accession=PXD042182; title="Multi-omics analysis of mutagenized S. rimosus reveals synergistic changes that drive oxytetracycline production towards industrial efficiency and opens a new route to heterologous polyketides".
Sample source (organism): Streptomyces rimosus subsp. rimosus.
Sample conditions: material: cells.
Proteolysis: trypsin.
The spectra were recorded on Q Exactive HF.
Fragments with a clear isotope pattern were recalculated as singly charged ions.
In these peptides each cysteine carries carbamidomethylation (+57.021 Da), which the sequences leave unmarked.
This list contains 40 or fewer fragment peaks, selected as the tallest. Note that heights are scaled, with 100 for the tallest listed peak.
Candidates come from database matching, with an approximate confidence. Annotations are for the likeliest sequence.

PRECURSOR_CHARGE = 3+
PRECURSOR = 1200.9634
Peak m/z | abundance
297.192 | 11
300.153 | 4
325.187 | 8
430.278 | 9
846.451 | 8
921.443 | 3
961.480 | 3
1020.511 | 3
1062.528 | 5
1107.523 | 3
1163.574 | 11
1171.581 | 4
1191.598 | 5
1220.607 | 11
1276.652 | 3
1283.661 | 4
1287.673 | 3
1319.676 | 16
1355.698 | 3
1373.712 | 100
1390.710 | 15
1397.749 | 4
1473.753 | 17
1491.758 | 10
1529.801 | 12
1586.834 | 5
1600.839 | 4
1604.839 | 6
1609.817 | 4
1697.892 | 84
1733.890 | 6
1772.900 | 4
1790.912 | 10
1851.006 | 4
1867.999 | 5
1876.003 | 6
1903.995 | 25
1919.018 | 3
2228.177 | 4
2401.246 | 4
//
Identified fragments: 300.153 -> int LEG, 325.187 -> int PAGV, 430.278 -> y4, 846.451 -> y8, 961.480 -> y9, 1062.528 -> y10, 1107.523 -> b11, 1163.574 -> y11, 1220.607 -> b12, 1276.652 -> y12, 1319.676 -> b13, 1355.698 -> y13-18, 1373.712 -> y13, 1390.710 -> b14, 1473.753 -> b15-18, 1491.758 -> b15, 1529.801 -> y15, 1586.834 -> b16-18, 1600.839 -> y16, 1604.839 -> b16, 1697.892 -> y17, 1733.890 -> b17, 1772.900 -> b18-18, 1790.912 -> b18, 1867.999 -> y19, 1876.003 -> a19, 1903.995 -> b19, 2228.177 -> b23
Matches:
1. WLTAGESHGPALVATLEGLPAGVPITTDMVADALAR: 99%
PTMs: none | Calculated mass: 3599.8658 Da | Matched intensity: 88% | Backbone bonds with an ion: 18 of 35 | From protein: Chorismate synthase (aroC, A0ABY3ZBI2) | Location: 6-41 | Taxon: Streptomyces rimosus